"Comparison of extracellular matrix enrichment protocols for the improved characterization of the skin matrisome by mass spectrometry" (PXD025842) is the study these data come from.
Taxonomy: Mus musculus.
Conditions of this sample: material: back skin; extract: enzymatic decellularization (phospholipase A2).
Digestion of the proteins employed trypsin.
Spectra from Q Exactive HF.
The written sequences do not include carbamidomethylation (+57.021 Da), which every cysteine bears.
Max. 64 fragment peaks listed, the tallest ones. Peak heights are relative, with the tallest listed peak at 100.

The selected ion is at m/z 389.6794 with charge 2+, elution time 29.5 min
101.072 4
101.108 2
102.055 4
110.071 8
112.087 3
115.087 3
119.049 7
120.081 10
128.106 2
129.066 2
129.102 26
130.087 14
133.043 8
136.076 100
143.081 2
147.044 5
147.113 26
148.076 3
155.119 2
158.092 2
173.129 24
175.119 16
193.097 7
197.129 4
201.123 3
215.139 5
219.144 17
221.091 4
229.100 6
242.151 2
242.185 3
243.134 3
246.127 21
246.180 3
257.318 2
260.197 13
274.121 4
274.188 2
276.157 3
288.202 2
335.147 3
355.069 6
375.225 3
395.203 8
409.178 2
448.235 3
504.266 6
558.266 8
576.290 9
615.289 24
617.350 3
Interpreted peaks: 175.119: y1, 558.266: y5, 615.289: y6, 221.091: b2, 158.092: y1-NH3, 193.097: a2, 112.087: immonium R-NH3, 136.076: immonium Y
Candidate peptides: {"YGDGNPR": "80%"}